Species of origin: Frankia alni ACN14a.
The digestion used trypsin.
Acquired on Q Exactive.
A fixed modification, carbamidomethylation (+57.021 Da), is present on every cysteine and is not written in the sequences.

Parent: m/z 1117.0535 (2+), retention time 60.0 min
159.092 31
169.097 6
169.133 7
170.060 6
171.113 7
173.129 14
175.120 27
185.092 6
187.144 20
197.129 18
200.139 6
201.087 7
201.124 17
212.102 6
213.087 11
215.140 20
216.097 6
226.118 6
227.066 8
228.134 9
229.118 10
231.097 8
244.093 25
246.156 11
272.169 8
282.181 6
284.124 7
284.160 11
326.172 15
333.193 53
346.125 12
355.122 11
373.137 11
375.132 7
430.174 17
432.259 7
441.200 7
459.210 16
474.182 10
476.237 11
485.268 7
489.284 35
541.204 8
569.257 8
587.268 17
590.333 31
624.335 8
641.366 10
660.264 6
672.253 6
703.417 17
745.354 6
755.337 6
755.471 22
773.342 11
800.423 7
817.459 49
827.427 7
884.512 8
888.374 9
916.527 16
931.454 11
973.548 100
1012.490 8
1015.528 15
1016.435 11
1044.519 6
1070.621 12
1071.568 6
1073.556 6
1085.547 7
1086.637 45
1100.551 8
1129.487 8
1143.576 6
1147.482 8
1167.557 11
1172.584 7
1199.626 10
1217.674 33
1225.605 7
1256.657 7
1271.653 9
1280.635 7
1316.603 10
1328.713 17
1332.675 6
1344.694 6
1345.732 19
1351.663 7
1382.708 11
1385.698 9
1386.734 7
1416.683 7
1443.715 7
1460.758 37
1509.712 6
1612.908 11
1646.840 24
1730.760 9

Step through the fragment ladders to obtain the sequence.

Precursor neutral mass is 2232.092 Da (m/z 1117.0535, charge state 2+).

y series from the C-terminal end, starting value H2O + H+ (19.018):
y2 333.193: +314.175 = a gap, perhaps K + W
y3 432.259: +99.066 = V
y4 489.284: +57.025 = G
y5 590.333: +101.049 = T
y6 703.417: +113.084 = L/I
y7 817.459: +114.042 = N
y8 916.527: +99.068 = V
y9 973.548: +57.021 = G
y10 1086.637: +113.089 = L/I
y11 1217.674: +131.037 = M
y12 1345.732: +128.058 = Q
y13 1460.758: +115.026 = D
y14 1646.840: +186.082 = W
MH+ minus the last y ion: 586.26 = a stretch that the mass alone does not identify

b series from the N-terminal end, starting value H+ (1.007):
b2 215.140: +214.133 = a gap, perhaps L/I + T
b4 459.210: +244.070 = a gap, perhaps D + E, or M(+15.99) + P
b5 587.268: +128.058 = Q
b6 773.342: +186.074 = W
b7 888.374: +115.032 = D
b8 1016.435: +128.061 = Q
b9 1147.482: +131.047 = M

That gives [214.133 Da][244.070 Da]QWDQMLGVNLTGV[314.175 Da]; these steps do not settle the rest. Read L as L or I.

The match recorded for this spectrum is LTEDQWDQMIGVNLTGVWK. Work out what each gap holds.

214.133 = LT (calculated 214.132)
244.070 = ED (calculated 244.070)
314.175 = WK (calculated 314.174)
Whole peptide: calculated 2232.089 Da, measured 2232.092.

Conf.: 0.99
Fragment matches: immonium W 159.092, internal IG 171.113, a(2) 187.144, b(2)-H2O 197.129, internal NL-CO 200.139, internal TE-H2O 213.087, b(2) 215.140, internal DQ-CO 216.097, internal NL 228.134, internal TE 231.097, internal DQ 244.093, b(3)-H2O 326.172, y(2) 333.193, internal TED 346.125, internal EDQ 373.137, internal DQM 375.132, internal DQW 430.174, y(3) 432.259, b(4)-H2O 441.200, b(4) 459.210, internal TEDQ 474.182, y(4) 489.284, b(5)-H2O 569.257, b(5) 587.268, y(5) 590.333, y(6) 703.417, a(6) 745.354, b(6)-H2O 755.337, b(6) 773.342, y(7) 817.459, b(7) 888.374, y(8) 916.527, y(9) 973.548, b(8) 1016.435, y(10) 1086.637, b(9) 1147.482, y(11) 1217.674, y(12)-NH3 1328.713, y(12) 1345.732, y(13) 1460.758, y(14) 1646.840